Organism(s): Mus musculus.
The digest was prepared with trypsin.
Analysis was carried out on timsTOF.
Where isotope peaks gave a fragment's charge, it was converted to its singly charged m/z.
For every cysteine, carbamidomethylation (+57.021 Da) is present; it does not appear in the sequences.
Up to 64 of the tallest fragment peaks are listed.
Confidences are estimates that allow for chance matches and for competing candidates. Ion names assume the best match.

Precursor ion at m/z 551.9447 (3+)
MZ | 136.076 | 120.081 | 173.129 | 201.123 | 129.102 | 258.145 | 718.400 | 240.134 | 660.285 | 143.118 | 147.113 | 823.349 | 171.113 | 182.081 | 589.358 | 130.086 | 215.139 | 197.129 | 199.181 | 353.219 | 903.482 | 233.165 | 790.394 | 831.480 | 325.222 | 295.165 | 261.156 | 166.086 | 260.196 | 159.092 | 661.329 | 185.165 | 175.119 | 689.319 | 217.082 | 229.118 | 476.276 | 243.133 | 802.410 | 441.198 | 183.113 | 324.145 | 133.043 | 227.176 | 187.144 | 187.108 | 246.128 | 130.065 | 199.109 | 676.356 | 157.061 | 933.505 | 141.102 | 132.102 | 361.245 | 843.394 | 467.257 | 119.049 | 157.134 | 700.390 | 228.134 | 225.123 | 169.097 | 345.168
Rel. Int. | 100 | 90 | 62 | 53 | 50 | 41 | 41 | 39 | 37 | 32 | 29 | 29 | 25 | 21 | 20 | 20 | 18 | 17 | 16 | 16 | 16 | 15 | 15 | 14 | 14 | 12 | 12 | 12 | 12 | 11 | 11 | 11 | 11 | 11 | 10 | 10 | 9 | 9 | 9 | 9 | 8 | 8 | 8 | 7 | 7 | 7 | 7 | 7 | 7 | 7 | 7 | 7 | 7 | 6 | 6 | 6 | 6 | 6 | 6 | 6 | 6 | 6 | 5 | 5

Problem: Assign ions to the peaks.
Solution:
- y1-H2O, 129.102
- y1-NH3, 130.086
- imm Y, 136.076
- y1, 147.113
- b2-H2O, 240.134
- b2, 258.145
- y2, 260.196
- y3, 361.245
- b4-NH3, 441.198
- y4, 476.276
- y5, 589.358
- b6, 660.285
- y6-H2O, 700.390
- y6, 718.400
- b7, 823.349
- y7, 831.480

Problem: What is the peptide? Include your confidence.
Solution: KEEASDYLELDTIK 0.99

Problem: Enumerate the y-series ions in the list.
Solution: y1, y2, y3, y4, y5, y6 and y7.

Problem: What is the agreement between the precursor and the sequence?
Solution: -1.3 ppm, based on a calculated m/z of 551.9454.

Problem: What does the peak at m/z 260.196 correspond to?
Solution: Identity of m/z 260.196: y2 - the last 2 residues (IK), charge 1+.